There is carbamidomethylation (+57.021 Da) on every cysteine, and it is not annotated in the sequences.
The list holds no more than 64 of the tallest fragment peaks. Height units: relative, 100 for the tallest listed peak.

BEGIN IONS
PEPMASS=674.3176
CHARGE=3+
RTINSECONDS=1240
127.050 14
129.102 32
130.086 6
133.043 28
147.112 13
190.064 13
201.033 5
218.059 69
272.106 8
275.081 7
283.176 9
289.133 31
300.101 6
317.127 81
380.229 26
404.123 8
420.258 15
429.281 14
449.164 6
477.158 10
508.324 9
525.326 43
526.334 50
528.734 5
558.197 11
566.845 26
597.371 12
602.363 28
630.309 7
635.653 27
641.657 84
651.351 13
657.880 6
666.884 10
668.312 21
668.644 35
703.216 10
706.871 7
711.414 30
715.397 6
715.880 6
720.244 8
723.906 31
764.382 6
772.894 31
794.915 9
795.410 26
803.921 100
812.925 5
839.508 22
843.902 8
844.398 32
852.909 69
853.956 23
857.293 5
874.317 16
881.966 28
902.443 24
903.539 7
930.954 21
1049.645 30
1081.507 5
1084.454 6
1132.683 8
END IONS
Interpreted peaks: y_1 (147.112), y_4 (429.281), y_5 (526.334), y_6 (597.371), y_7 (711.414), y_8 (839.508), y_8++ (420.258), y_10 (1049.645), y_10++ (525.326), y_12++ (651.351), y_14++ (772.894), y_15++ (852.909), y_16++ (902.443), y_17++ (930.954), b_2 (218.059), b_3 (317.127), b_4 (477.158), b_6 (720.244), y_1-H2O (129.102), y_1-NH3 (130.086), y_11-H3PO4 (1132.683), y_11-H3PO4++ (566.845), y_12-H3PO4++ (602.363), y_13-H3PO4++ (666.884), y_13-H2O++ (706.871), y_14-H3PO4++ (723.906), y_14-NH3++ (764.382), y_15-H3PO4++ (803.921), y_15-H2O++ (843.902), y_15-NH3++ (844.398), y_17-H3PO4++ (881.966), b_6-NH3 (703.216), b_8-H3PO4 (874.317), b_10-H3PO4 (1084.454), a_1 (133.043), a_2 (190.064), a_3 (289.133), a_4 (449.164), prec-H3PO4+++ (641.657), prec-H2O+++ (668.312), prec-NH3+++ (668.644), internal-CN (275.081), internal-PGK (283.176), internal-PPGK (380.229), internal-CNE (404.123)
Proposed sequence: CGVCNEAT[+79.9663]PIKNAPPGKK (confidence 99%)
Mods: phosphorylation on T8
Monoisotopic mass: 2019.9271 Da
Error: +1.9 ppm
Explained intensity: 86%
Backbone bonds with an ion: 12 of 17
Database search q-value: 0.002
Source protein: Type 1 phosphatidylinositol 4,5-bisphosphate 4-phosphatase (PIP4P1, Q86T03)
Organism: Homo sapiens
Order taken from the database: N5-E6, A7-T8, P9-I10, P15-K17

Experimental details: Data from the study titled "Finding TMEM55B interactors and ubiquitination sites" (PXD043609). Sample species: Homo sapiens. Sample conditions: strain: U2OS; material: cells; genotype: overexpression of TMEM55B-GFP; extract: GFP immunoprecipitation, gel bands. The protease here was trypsin. Instrument: Orbitrap Fusion Lumos (fragmentation by HCD).